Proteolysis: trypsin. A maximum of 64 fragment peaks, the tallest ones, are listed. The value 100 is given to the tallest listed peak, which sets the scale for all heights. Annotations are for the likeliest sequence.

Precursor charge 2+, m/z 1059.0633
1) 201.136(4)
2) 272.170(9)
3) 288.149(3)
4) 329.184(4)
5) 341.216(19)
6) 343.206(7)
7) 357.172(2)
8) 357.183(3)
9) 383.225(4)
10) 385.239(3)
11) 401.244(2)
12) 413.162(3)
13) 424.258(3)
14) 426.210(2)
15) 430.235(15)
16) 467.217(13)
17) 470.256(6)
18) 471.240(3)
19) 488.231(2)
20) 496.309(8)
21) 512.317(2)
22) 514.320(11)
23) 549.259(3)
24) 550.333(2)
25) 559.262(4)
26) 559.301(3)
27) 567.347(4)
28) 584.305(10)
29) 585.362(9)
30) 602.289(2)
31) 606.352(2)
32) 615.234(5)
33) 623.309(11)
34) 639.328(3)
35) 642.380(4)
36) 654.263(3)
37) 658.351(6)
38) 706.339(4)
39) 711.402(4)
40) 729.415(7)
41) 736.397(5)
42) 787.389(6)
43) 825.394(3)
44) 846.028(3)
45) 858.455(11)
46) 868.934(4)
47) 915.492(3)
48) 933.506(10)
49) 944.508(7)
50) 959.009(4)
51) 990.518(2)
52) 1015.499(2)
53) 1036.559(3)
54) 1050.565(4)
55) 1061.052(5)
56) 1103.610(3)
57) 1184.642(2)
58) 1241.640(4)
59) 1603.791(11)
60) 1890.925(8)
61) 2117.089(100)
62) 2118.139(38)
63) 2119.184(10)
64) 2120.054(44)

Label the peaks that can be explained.
y2 +PR = 272.170, y3 +A = 343.206, y4 +S = 430.235, y6 +DI = 658.351, y7 +E = 787.389, y11 = 1184.642, y12 +G = 1241.640, y16 = 1603.791, y18²⁺ +LL = 915.492, y19²⁺ +S = 959.009, b4 = 401.244, b5 +L = 514.320, b6 +A = 585.362, b7 +G = 642.380, b8 +S = 729.415, b10 +FG = 933.506, b11 +G = 990.518, b12 +I = 1103.610, y11-NH3²⁺ = 584.305, b4-H2O = 383.225, b5-H2O = 496.309, b6-H2O = 567.347, b8-H2O = 711.402, b9-H2O = 858.455, prec-NH3²⁺ = 1050.565, int LAGS = 329.184, int INL = 341.216, int INLE = 470.256, int LEDI = 471.240

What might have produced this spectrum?
1) TVSLLAGSFGGINLEDISAPR | very high

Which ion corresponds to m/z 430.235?
Peak at m/z 430.235, assigned y4: the last 4 residues (SAPR), charge 1+.